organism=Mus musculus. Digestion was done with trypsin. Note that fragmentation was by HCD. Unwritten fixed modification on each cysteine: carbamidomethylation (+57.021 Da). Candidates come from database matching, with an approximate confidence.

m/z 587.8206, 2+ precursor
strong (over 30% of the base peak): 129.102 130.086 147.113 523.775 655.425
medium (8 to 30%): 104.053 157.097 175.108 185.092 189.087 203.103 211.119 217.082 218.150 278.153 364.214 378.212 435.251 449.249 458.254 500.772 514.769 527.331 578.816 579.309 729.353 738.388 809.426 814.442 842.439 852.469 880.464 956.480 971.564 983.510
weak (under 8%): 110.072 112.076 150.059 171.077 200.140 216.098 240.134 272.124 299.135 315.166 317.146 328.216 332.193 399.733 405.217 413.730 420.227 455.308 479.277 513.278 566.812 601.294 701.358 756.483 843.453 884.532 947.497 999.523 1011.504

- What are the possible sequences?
  ARLREEAAMK, 0.99

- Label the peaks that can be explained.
  147.113 (y1), 278.153 (y2), 420.227 (y4), 947.497 (y8), 378.212 (b6 2+), 413.730 (b7 2+), 449.249 (b8 2+), 514.769 (b9 2+), 129.102 (y1-H2O), 130.086 (y1-NH3), 211.119 (b2-NH3), 738.388 (b6-NH3), 809.426 (b7-NH3), 405.217 (b7-NH3 2+), 880.464 (b8-NH3), 1011.504 (b9-NH3), 578.816 (parent-H2O 2+), 579.309 (parent-NH3 2+), 272.124 (internal-EAA), 104.053 (immonium M)